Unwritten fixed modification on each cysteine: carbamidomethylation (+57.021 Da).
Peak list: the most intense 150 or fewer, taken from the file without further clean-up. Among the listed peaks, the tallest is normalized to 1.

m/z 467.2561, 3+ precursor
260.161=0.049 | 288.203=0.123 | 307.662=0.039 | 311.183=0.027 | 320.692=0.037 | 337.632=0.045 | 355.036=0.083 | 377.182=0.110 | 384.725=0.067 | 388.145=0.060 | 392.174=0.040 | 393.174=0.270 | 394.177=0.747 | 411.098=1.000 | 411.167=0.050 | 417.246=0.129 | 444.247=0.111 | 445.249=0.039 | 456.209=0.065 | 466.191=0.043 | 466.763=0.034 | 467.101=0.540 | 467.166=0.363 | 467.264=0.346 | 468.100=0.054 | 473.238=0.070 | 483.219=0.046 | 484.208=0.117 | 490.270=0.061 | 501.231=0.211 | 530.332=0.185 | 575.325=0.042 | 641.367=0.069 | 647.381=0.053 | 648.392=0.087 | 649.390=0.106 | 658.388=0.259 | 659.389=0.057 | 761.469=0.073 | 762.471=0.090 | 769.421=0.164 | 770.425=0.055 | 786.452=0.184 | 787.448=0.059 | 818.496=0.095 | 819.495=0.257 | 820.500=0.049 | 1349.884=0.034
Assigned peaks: y2 (288.203) | y3 (417.246) | y4 (530.332) | y5 (658.388) | y6 (786.452) | b4 (388.145) | b5 (501.231) | y5-NH3 (641.367) | y5-H2O^2 (320.692) | y6-NH3 (769.421) | y6-H2O^2 (384.725) | b5-H2O (483.219) | b5-NH3 (484.208) | a5 (473.238) | y5 isotope (659.389) | y6-NH3 isotope (770.425) | y6 isotope (787.448)
Candidate peptides:
#1 TGDNLLQQLELR 99%
PTMs: none | Error: -0.2 ppm | Bonds covered: 7 of 11 | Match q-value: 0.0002 | Neutral mass: 1398.746 Da | Order not fixed by the main ion series: T1-N4, L11-R12

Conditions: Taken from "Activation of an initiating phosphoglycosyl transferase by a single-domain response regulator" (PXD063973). Species of origin: Myxococcus xanthus DK 1622. Sample details: strain: DK1622 background; material: cells. The digestion used trypsin. The instrument in this experiment was Orbitrap Exploris 480; ions were fragmented by HCD.